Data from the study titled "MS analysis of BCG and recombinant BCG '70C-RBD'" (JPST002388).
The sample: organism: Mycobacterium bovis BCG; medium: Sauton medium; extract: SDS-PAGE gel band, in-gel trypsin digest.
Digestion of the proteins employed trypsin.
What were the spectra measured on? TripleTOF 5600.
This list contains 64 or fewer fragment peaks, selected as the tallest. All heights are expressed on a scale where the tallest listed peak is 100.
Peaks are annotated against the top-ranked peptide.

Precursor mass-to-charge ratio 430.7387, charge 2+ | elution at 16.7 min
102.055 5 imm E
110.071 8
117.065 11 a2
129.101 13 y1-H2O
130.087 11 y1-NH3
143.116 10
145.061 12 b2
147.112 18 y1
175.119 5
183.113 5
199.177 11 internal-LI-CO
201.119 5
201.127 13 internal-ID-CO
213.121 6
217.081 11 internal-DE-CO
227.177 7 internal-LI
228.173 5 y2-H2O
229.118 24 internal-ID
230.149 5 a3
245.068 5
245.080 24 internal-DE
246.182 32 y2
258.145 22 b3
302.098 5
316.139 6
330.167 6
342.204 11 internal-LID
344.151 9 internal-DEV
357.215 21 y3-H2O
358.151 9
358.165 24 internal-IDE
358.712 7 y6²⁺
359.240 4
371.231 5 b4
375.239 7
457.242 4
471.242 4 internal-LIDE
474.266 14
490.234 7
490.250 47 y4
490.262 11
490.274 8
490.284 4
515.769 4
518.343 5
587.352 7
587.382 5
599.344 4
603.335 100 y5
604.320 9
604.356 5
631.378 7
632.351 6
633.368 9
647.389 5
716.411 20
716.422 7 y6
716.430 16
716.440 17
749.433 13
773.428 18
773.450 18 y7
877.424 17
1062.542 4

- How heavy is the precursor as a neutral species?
  With 1.00728 as the proton mass, (m/z − 1.00728) × 2 = 859.463 Da.

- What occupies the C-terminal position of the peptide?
  Lysine (K).

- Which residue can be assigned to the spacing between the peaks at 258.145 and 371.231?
  They sit 113.086 apart, and that matches leucine or isoleucine (L/I) (residue mass 113.084).

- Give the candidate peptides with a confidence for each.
  SGLIDEVK
Probability: 0.99

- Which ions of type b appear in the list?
  b2, b3 and b4.

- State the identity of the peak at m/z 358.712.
  That peak, m/z 358.712, is y6²⁺: the last 6 residues (LIDEVK), charge 2+.

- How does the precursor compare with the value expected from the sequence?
  Computed m/z 430.7398, giving -2.6 ppm error.

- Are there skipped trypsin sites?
  Zero missed sites.